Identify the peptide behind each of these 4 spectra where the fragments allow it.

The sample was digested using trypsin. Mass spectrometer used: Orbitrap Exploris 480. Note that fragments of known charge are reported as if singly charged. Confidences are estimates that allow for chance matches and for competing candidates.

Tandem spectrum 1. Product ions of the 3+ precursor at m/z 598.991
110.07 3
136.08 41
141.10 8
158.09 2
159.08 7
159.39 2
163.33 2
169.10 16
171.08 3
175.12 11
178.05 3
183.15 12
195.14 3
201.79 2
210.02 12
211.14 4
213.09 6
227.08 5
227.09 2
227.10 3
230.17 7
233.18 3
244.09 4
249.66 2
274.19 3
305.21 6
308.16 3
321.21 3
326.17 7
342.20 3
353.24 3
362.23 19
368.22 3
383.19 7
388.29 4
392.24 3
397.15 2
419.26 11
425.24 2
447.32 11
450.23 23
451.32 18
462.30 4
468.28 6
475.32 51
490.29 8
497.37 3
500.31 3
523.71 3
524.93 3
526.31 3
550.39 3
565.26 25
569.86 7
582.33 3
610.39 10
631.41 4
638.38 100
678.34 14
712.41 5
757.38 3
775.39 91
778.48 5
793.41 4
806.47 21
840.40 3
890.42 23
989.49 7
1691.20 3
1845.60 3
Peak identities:
136.08,immonium Y
141.10,internal-PA-CO
158.09,y1-NH3
169.10,internal-PA
175.12,y1
183.15,internal-PL-CO
211.14,internal-PL
213.09,internal-DP
305.21,cleaved tag
326.17,internal-DPL
362.23,b1
383.19,internal-PAVD
425.24,internal-VDPL
447.32,a2
450.23,y4
475.32,b2
565.26,y5
610.39,a3
638.38,b3
678.34,y6
757.38,y7-H2O
775.39,y7
778.48,a5
806.47,b5
890.42,y8
989.49,y9
Candidate peptides:
1. [TMTpro]-GIYPAVDPLDSTSR 0.99
Matched intensity: 74% | Backbone bonds with an ion: 10 of 13 | Cleavage: one end was not made by the enzyme

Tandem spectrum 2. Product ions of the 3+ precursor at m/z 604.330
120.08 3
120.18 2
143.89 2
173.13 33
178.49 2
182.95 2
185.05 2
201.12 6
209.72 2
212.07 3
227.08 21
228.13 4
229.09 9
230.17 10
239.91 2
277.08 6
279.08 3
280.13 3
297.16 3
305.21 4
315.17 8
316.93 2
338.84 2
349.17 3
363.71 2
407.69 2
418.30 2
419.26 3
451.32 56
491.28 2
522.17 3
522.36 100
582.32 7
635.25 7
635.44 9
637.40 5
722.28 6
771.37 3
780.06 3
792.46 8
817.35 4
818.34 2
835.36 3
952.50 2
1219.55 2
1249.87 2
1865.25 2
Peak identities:
173.13,a2
201.12,b2
228.13,internal-IN
229.09,internal-NN
277.08,internal-M[Oxidation]E
279.08,internal-MM[Oxidation]
297.16,b3-H2O
305.21,cleaved tag
315.17,b3
451.32,y1
522.17,internal-NMM[Oxidation]E
522.36,y2
635.44,y3
722.28,b6
771.37,b7-CH4SO
817.35,b7-H2O
818.34,b7-NH3
835.36,b7
Candidate peptides:
1. TVNMM[Oxidation]ELINNIAK[TMTpro] 0.55
2. TVNM[Oxidation]MELINNIAK[TMTpro] 0.40

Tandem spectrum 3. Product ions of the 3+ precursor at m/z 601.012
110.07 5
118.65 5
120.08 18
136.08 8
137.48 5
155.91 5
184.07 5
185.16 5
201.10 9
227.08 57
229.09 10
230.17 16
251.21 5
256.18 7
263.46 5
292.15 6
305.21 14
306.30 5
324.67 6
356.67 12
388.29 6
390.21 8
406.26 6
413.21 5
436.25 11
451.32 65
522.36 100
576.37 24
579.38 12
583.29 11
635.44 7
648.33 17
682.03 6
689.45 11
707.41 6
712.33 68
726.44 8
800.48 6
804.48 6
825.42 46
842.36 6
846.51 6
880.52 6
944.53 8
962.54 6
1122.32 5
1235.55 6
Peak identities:
201.10,internal-NN-CO
229.09,internal-NN
305.21,cleaved tag
413.21,internal-NNIA
436.25,b1
451.32,y1
522.36,y2
583.29,b2
635.44,y3
648.33,b3-CH4SO
712.33,b3
825.42,b4
Candidate peptides:
1. [TMTpro]-MM[Oxidation]ELINNIAK[TMTpro] 0.95
Matched intensity: 53% | Backbone bonds with an ion: 7 of 9 | Cleavage: one end was not made by the enzyme

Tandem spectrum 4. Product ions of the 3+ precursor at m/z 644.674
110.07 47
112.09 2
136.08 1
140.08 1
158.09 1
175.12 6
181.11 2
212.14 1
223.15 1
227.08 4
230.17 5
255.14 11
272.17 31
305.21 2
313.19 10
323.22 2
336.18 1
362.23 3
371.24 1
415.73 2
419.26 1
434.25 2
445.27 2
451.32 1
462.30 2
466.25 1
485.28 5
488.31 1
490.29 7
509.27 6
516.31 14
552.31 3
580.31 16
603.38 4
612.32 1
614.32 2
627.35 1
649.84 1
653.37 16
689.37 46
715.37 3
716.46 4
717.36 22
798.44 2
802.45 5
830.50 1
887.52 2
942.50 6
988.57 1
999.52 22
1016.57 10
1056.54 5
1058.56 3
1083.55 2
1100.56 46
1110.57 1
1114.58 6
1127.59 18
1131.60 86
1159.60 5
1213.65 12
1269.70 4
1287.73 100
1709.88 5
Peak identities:
110.07,immonium H
112.09,immonium R-NH3
158.09,y1-NH3
175.12,y1
255.14,y2-NH3
272.17,y2
305.21,cleaved tag
362.23,b1
371.24,y3
415.73,b5++
445.27,b2-CH4SO
466.25,b6++
485.28,y4
509.27,b2
516.31,b3-CH4SO
552.31,a3
580.31,b3
614.32,y5
649.84,b11-H2O++
653.37,b4-CH4SO
689.37,a4
715.37,y6
717.36,b4
942.50,y9
999.52,y10
1100.56,y11
1213.65,y12
Candidate peptides:
1. [TMTpro]-GM[Oxidation]AHITGGGLTENVPR via the M+2 peak 0.90
Matched intensity: 52% | Backbone bonds with an ion: 13 of 15